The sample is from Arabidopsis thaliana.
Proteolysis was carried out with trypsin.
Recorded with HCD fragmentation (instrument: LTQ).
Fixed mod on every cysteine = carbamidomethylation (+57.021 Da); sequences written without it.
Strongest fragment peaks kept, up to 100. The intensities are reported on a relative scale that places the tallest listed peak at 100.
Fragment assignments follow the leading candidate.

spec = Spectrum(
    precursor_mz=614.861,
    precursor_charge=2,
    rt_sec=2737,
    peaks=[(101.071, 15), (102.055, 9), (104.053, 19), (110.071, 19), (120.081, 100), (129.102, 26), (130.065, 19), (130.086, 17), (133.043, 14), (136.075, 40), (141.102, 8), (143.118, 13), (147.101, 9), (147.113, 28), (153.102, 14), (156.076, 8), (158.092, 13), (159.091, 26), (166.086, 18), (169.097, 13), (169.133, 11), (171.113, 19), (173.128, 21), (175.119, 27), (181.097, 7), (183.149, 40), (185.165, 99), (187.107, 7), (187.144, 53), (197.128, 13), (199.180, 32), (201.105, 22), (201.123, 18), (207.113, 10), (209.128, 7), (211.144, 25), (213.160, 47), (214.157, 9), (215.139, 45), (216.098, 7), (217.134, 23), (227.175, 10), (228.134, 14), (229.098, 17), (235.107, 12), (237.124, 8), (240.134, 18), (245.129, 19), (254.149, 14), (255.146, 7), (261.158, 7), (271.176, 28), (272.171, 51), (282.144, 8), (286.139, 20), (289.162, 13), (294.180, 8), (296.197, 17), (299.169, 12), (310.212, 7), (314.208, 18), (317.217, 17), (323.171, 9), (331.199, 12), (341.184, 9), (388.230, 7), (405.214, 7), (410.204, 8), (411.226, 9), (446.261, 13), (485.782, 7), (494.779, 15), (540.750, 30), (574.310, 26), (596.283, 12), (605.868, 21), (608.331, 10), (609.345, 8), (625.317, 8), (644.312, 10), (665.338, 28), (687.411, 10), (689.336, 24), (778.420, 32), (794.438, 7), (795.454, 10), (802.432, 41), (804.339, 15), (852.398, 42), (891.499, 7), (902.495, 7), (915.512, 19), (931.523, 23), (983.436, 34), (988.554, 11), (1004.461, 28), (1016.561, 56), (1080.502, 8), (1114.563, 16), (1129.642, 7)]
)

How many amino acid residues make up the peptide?
It contains 11 residues.

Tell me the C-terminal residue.
Lysine (K)

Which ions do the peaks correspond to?
147.113 y1 +K, 317.217 y3 +GL, 446.261 y4 +E, 687.411 y6 +QI, 802.432 y7 +D, 915.512 y8 +L, 1016.561 y9 +T, 1129.642 y10 +L, 213.160 b2 +VL, 314.208 b3 +T, 129.102 y1-H2O, 130.086 y1-NH3, 296.197 b3-H2O, 185.165 a2, 101.071 immonium Q, 102.055 immonium E

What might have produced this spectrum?
VLTLDQIEGLK, probability 99%

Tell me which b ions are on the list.
b2 and b3.

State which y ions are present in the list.
y1, y3, y4, y6, y7, y8, y9 and y10.

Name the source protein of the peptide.
Protein phosphatase 2C and cyclic nucleotide-binding/kinase domain-containing protein (At2g20050/At2g20040, Q9SL76), residues 265 to 275 (other genes whose proteins hold it: 4).

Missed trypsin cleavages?
There are none.